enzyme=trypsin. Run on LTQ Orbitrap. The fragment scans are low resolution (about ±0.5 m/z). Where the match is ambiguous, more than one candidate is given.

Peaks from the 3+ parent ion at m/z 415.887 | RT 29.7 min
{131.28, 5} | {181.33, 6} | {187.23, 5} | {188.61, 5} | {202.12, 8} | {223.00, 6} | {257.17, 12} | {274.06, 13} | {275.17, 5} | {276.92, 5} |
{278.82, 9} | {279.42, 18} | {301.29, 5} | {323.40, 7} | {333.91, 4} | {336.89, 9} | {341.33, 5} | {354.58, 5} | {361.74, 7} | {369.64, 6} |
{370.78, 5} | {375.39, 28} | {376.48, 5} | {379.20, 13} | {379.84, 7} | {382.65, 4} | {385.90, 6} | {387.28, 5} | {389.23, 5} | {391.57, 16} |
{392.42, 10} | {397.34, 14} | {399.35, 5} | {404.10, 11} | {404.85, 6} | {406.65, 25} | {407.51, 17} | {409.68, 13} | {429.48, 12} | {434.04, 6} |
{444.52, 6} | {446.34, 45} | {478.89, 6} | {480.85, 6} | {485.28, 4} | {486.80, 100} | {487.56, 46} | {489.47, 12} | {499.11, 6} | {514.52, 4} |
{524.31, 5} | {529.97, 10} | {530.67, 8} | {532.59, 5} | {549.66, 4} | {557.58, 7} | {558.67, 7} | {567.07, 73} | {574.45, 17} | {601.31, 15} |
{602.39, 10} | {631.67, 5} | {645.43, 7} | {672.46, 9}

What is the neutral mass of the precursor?
It is 1244.639 Da, since (m/z − 1.00728) × 3 gives that value.

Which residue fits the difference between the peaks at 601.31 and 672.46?
A residue mass of 71.04, that of alanine (A), matches the observed gap of 71.15.

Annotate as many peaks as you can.
181.33 = y1, 274.06 = b2, 323.40 = y6(2+), 336.89 = b6(2+), 375.39 = y3, 376.48 = y3 M+1, 379.84 = y7(2+), 389.23 = b3, 429.48 = y8(2+), 446.34 = y4, 486.80 = y9(2+), 567.07 = y10(2+), 574.45 = y5, 601.31 = b5, 645.43 = y6, 672.46 = b6

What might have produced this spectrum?
LC[Carbamidomethyl]DVLAQAGHR[Label:13C(6)]
Chance of being right: 0.99